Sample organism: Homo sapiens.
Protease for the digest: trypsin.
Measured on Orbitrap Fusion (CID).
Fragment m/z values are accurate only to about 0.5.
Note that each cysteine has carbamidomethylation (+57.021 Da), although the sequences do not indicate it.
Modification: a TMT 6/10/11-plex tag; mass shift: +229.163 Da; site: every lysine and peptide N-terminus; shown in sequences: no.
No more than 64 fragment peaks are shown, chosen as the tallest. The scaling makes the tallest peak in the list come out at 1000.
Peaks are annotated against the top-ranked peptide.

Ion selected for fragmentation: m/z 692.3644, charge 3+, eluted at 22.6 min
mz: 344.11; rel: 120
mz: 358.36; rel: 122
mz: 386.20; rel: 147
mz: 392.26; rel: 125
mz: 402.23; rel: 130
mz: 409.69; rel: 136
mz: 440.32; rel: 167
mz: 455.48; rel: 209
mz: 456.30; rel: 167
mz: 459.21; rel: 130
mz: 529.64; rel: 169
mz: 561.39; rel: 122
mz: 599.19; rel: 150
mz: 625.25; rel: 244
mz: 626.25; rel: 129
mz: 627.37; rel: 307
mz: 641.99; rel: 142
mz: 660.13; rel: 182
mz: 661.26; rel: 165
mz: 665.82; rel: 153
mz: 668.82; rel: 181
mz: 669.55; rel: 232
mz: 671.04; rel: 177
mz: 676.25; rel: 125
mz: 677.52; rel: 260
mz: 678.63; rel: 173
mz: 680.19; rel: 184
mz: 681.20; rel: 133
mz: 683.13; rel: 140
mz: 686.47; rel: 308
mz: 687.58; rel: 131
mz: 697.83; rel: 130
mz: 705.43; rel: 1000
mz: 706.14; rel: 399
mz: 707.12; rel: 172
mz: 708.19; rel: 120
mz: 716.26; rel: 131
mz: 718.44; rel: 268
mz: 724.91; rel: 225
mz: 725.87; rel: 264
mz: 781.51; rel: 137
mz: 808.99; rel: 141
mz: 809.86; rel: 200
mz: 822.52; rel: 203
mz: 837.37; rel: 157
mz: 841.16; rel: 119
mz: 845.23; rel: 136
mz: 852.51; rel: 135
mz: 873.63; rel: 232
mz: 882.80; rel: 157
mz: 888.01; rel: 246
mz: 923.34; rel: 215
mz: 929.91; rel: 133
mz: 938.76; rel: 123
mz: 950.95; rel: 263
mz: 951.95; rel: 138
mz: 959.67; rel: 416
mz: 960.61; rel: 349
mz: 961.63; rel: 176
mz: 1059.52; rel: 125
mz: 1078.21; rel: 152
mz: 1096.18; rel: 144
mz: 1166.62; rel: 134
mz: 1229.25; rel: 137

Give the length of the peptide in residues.
It contains 20 residues.

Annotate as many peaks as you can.
y4: 386.20
y7 +PAA: 625.25
y14++: 676.25
y15++ +P: 724.91
y17++ +PA: 808.99
y18++ +G: 837.37
y19++ +T: 888.01
b2 +AT: 402.23
b3 +G: 459.21
b5 +PA: 627.37
b7 +PG: 781.51
b13++: 725.87
b15++ +PA: 809.86
b19++: 950.95
prec-H2O+++: 686.47
y7 iso1: 626.25

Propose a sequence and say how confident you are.
1. ATGPAPGPTGEREPAAGPGR [99%]

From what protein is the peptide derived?
Microtubule-associated protein 6 (MAP6, Q96JE9), residues 82 to 101.